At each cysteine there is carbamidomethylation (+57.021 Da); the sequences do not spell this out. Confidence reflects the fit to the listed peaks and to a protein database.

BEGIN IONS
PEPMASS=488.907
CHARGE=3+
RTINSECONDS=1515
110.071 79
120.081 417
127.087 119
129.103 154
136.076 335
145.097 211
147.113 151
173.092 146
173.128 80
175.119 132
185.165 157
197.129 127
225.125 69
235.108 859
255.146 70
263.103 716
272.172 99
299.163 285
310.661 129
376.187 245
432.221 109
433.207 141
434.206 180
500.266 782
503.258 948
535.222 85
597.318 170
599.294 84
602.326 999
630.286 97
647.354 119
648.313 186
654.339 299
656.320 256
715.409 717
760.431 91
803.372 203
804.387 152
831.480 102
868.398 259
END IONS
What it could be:
#1 DGPHQLYGPPMPR (0.99)
PTMs: none
Bond coverage: 7 of 12
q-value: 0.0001
Observed mass: 1463.699 Da
Stretches of unproven order: D1-Q5, P10-M11
Identified fragments:
500.27	y4
136.08	imm Y
654.34	y6
299.16	y5^2+
868.40	b8
648.31	b6
597.32	y5
175.12	y1
272.17	y2
535.22	b5
110.07	imm H
255.15	y2-NH3

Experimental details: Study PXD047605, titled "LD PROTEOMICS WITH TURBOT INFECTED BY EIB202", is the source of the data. Taxon: Scophthalmus maximus. Sample conditions: material: liver lipid droplets; time: 48 hours post-injection; treatment: PBS injection (control). Protease for the digest: trypsin. MS2 spectra: HCD, acquired on Q Exactive HF.